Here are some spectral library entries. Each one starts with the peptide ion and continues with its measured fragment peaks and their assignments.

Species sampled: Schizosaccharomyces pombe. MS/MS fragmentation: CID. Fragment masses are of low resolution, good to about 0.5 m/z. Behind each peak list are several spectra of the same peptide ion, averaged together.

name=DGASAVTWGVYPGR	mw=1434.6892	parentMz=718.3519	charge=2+
m/z|intensidade|atribuição
492.40|100|y4
1107.40|64|b11
944.30|58|b10
935.40|54|y8
648.30|52|y6
329.30|47|y3
926.40|35|b10-H2O
834.40|33|y7
944.00|30|
818.40|27|
1079.40|27|
618.30|25|
274.20|23|
1034.40|22|y9
965.40|22|
770.20|21|b8-H2O
591.30|20|y5
945.50|19|
1108.20|18|
1089.40|16|b11-H2O
762.60|15|
788.40|15|b8
923.50|14|
664.50|13|
501.20|13|b6
884.60|12|
503.50|12|
688.20|12|
685.10|11|
686.60|11|
584.30|10|b7-H2O
658.30|10|
1080.50|10|
583.30|10|
659.10|10|
660.20|10|
596.20|10|
845.50|10|b9
687.40|9|
640.30|9|
1090.50|9|b11-H2O iso1
936.50|9|y8 iso1
831.50|8|
790.40|8|
602.20|8|b7
835.60|8|y7 iso1
917.70|8|
829.10|8|
670.60|8|
683.50|8|
908.60|8|
483.20|7|b6-H2O
631.80|7|
795.50|7|
484.30|7|
861.50|7|
1260.70|7|
882.70|7|
942.90|7|
902.60|6|
675.80|6|
827.30|6|b9-H2O
679.80|6|
622.10|6|
789.40|6|b8 iso1
545.30|6|
681.80|6|
798.40|6|
455.10|6|
385.90|6|
493.30|5|y4 iso1
649.40|5|y6 iso1
830.50|5|
1105.70|5|
866.80|5|
847.60|5|
898.90|5|
858.60|5|
756.80|5|
1024.50|5|
626.80|5|
844.70|5|
684.30|5|
668.80|5|
642.00|5|
474.20|5|y4-H2O
641.00|5|
677.00|5|
914.00|5|
994.70|5|
485.50|5|
791.10|5|
821.60|5|
888.50|5|
544.30|5|
869.90|5|
807.00|5|
680.30|5|
663.00|5|
1071.50|5|
Probability correct: 99%